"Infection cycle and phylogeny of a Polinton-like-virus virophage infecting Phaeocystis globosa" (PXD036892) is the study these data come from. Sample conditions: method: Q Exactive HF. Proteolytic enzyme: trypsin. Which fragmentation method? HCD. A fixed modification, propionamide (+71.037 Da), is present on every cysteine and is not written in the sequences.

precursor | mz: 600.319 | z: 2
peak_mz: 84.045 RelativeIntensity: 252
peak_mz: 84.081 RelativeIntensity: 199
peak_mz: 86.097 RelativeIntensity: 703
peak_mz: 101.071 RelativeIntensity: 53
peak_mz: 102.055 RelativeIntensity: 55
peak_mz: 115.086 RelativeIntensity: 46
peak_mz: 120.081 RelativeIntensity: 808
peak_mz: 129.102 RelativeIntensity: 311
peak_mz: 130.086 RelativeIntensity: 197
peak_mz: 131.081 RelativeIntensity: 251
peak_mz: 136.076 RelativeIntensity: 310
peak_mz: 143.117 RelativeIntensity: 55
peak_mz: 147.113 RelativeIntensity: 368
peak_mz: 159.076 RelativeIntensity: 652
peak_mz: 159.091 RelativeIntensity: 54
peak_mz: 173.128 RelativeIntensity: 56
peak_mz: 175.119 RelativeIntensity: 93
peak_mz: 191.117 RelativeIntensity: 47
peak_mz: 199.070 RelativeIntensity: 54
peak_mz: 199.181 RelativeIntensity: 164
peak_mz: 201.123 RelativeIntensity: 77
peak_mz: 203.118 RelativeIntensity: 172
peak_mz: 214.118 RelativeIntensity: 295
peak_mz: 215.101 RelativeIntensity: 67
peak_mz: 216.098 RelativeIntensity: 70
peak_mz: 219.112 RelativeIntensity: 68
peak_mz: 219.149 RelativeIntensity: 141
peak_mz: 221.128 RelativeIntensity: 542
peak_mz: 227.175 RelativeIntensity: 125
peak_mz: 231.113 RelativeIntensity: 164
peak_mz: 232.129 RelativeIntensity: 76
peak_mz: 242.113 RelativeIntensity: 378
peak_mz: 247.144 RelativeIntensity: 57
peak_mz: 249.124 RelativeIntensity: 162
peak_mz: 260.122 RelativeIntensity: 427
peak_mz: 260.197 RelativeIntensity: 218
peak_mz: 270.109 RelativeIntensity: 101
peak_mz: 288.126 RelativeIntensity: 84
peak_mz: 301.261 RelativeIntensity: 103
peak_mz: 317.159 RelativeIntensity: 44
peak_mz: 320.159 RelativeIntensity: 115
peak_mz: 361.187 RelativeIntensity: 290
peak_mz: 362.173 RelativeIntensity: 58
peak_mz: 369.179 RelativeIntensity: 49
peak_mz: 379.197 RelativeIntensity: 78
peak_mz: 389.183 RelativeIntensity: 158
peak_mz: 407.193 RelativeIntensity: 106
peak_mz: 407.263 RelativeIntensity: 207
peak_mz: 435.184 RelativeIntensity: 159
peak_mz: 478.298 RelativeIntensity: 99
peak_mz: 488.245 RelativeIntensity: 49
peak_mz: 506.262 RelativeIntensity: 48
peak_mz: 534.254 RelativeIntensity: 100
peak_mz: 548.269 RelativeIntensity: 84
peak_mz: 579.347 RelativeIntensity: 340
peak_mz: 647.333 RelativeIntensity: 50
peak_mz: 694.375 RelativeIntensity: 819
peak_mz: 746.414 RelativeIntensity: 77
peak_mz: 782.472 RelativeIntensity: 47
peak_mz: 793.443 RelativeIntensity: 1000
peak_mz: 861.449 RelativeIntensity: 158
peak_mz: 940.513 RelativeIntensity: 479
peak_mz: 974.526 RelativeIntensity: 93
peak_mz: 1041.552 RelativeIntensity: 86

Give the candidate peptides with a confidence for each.
TGTFVDTAFLK 99%

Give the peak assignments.
y7 (793.443), y6 (694.375), imm F (120.081), imm L/I (86.097), b2 (159.076), int TF-28 (221.128), y8 (940.513), b3 (260.122), b3-18 (242.113), y1 (147.113), y5 (579.347), y1-18 (129.102), a2 (131.081), y2 (260.197), y3 (407.263), imm K-17 (84.081), y1-17 (130.086), int TF-18 (231.113), int TF (249.124), int DTAF (435.184), b4-18 (389.183), int FV-28 (219.149), int TAF (320.159), b4 (407.193), y4 (478.298), y9 (1041.552), a4 (379.197), a3 (232.129), int AF (219.112), int VD (215.101), int FVD (362.173), int FV (247.144), b5-18 (488.245), b5 (506.262), int AF-28 (191.117)

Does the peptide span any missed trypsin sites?
Zero missed sites.